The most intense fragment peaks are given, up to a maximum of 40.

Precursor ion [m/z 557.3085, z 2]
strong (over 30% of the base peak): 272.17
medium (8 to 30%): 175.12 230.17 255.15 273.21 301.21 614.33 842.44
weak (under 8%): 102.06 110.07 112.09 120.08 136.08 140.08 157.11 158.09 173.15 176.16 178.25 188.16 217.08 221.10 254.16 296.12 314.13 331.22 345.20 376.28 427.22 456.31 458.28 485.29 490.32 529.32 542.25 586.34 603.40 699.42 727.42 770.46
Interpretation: (+229.16)-APSEIDPR (99%)
Mods: a TMT 6/10/11-plex tag on the N-terminus | Molecular formula: C45[13C]4H81N12[15N]O16 | Calculated mass: 1112.6029 Da | Matched intensity: 85% | Bonds covered: 6 of 7 | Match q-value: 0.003 | Protein match: Tetratricopeptide repeat protein 4 (TTC4, O95801) | Protein's organism: Homo sapiens | Residues whose order the peaks leave open: P2-S3
Annotation:
imm E 102.06
imm R-NH3 112.09
y(1)-H2O 157.11
y(1)-NH3 158.09
y(1) 175.12
internal SE 217.08
tag ion 230.17
y(2)-H2O 254.16
y(2)-NH3 255.15
y(2) 272.17
a(1) 273.21
internal PSE-H2O 296.12
b(1) 301.21
internal PSE 314.13
internal PSEI 427.22
b(3) 485.29
internal PSEID 542.25
a(4) 586.34
b(4) 614.33
a(5) 699.42
b(5) 727.42
b(6) 842.44

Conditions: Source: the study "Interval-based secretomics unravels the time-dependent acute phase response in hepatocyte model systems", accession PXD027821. In terms of species, the sample is from Homo sapiens. The study measures time-resolved protein secretion of the hepatocyte cell lines HepG2 and HepaRG after acute-phase stimulation with IL1b or IL6, using short serum-free collection windows over several days. It also tests ADAM and matrix metalloprotease inhibitors, such as TAPI-0, for their effect on cell surface shedding. Samples were multiplexed with TMT labels. Recorded for this sample: material: secretome (cell culture supernatant). The digestion used trypsin. Analysis was carried out on Q Exactive.